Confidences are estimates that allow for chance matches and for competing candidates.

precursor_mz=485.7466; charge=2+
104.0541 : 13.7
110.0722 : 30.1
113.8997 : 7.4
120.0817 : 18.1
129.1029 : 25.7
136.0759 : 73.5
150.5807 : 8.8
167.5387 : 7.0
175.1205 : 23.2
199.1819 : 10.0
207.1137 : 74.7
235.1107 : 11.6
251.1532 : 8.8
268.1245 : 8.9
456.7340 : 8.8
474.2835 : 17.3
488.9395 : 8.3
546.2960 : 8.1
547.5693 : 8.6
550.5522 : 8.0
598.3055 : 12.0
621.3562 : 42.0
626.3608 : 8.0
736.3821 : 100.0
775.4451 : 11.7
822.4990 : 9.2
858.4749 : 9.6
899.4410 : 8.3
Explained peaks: {"175.1205": "y1", "474.2835": "y3", "621.3562": "y4", "736.3821": "y5", "899.4410": "y6", "235.1107": "b2", "207.1137": "a2", "120.0817": "immonium F", "136.0759": "immonium Y"}
Peptide matches:
  AYDFWLR [0.99]
Mods: none; Elemental formula: C48H63N11O11; Theoretical neutral mass: 969.4709 Da; Mass error: +8.0 ppm; Intensity explained: 63%; Bond coverage: 5 of 6; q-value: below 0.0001; Species: Acididesulfobacillus acetoxydans; Stretches of unproven order: W5-L6

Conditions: The sample under study is from Acididesulfobacillus acetoxydans. Recorded for this sample: strain: DSM 29876; material: cells; medium: anoxic basal medium with glycerol and yeast extract; time: mid-exponential phase; treatment: nitrate as electron acceptor (20 mM nitrate). The peptides result from digestion with trypsin. Acquired on Orbitrap Exploris 480 with HCD.